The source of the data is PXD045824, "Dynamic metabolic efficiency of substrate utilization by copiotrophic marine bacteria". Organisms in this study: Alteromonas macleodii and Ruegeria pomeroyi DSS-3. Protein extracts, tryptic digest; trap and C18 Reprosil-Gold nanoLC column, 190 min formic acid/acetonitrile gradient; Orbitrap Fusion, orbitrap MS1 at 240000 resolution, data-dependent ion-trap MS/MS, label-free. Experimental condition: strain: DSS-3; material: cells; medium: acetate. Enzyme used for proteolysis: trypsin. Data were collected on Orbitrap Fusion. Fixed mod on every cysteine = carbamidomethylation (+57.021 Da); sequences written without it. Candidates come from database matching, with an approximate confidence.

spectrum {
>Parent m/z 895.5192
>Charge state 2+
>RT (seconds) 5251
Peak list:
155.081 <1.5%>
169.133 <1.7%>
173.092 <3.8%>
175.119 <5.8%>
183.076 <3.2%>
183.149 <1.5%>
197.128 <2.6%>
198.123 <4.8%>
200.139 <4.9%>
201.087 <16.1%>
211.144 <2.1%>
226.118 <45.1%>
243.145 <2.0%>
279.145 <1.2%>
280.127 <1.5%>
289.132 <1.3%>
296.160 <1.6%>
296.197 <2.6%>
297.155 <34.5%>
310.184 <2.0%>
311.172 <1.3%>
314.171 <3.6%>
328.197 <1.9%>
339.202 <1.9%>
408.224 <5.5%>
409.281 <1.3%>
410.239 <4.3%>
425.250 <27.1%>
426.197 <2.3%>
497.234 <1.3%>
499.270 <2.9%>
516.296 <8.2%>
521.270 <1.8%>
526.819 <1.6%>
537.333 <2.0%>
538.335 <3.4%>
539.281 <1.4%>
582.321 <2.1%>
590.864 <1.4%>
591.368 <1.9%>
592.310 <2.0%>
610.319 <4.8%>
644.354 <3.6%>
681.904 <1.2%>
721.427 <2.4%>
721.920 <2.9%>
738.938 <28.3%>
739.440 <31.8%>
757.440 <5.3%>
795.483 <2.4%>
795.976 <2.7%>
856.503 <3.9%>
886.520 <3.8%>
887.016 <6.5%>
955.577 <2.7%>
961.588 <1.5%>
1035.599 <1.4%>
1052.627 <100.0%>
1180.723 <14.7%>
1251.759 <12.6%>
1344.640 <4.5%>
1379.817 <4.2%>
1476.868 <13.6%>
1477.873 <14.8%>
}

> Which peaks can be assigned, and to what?
1052.627 -> y9, 226.118 -> int(PQ), 297.155 -> int(PQA), 739.440 -> y13++ isotope, 738.938 -> y13++, 425.250 -> int(PQAK), 201.087 -> b2, 1477.873 -> y13 isotope, 1180.723 -> y10, 1476.868 -> y13, 1251.759 -> y11, 516.296 -> y4, 887.016 -> parent-NH3++, 175.119 -> y1, 757.440 -> y6, 200.139 -> int(AK), 610.319 -> b6, 198.123 -> int(PQ-CO), 410.239 -> int(ALPQ), 1379.817 -> y12, 856.503 -> y7, 173.092 -> a2, 886.520 -> parent-H2O++, 644.354 -> y5, 314.171 -> b3, 183.076 -> b2-H2O, 499.270 -> y4-NH3, 955.577 -> y8, 296.197 -> int(PVV), 197.128 -> int(PV), 795.483 -> y14++, 582.321 -> a6, 211.144 -> int(LP), 592.310 -> b6-H2O, 328.197 -> int(QAK), 339.202 -> int(LPQ), 591.368 -> y10++ isotope, 521.270 -> b5-H2O, 169.133 -> int(PV-CO), 526.819 -> y9++, 296.160 -> b3-H2O, 183.149 -> int(LP-CO), 539.281 -> b5, 590.864 -> y10++, 1035.599 -> y9-NH3, 409.281 -> int(PVVL), 289.132 -> y2-NH3, 681.904 -> y12-NH3++

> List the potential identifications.
* EALPQAKPVVLQPIMR	confident

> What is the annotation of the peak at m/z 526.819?
The peak at m/z 526.819 is the ion y9++, which here means the last 9 residues (PVVLQPIMR), charge 2+.

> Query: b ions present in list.
b2, b3, b5 and b6.

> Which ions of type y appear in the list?
y1, y4, y5, y6, y7, y8, y9, y10, y11, y12, y13 and y14.